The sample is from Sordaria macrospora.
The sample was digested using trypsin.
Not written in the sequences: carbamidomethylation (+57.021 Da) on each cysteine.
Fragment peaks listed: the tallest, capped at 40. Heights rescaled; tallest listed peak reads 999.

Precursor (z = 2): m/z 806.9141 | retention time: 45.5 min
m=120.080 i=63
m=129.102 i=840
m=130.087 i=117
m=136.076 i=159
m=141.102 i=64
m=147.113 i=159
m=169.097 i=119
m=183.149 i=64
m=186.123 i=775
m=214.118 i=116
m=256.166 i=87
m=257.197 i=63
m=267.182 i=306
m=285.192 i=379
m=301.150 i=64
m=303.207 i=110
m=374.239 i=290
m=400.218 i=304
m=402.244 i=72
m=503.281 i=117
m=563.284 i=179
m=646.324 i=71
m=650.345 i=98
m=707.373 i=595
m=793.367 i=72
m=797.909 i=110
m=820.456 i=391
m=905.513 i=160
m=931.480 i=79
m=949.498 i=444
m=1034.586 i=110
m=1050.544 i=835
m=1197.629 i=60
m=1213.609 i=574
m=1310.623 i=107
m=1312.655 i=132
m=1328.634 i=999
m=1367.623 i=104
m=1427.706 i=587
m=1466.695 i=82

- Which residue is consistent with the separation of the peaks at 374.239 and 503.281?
  Gap 129.042: glutamate (E), residue mass 129.043.

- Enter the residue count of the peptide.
  The peptide has 15 residues.

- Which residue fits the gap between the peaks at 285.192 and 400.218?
  gap=115.026; residue=aspartate (D); residue mass=115.027

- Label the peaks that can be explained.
  120.080 (Imm-F); 129.102 (y1-H2O); 130.087 (y1-NH3); 136.076 (Imm-Y); 147.113 (y1); 169.097 (b2-NH3); 186.123 (b2); 257.197 (a3); 267.182 (b3-H2O); 285.192 (b3); 374.239 (y4); 400.218 (b4); 503.281 (y5); 563.284 (b5); 646.324 (b6-H2O); 650.345 (y6); 707.373 (y7); 793.367 (b7); 797.909 (precursor-H2O²⁺); 820.456 (y8); 931.480 (y9-H2O); 949.498 (y9); 1050.544 (y10); 1213.609 (y11); 1310.623 (b12); 1328.634 (y12); 1427.706 (y13)

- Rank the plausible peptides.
  GKVDYTELGFEAGVK
Est. probability: 99%

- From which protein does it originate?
  propanoyl-CoA C-acyltransferase (SMACR_08249, A0A8S8ZMG0), residues 24 to 38.

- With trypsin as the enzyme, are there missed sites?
  After K2; 1 in total.

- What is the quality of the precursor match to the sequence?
  -0.5 ppm, based on a calculated m/z of 806.9145.

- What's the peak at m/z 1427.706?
  That peak, m/z 1427.706, is y13: the last 13 residues (VDYTELGFEAGVK), charge 1+.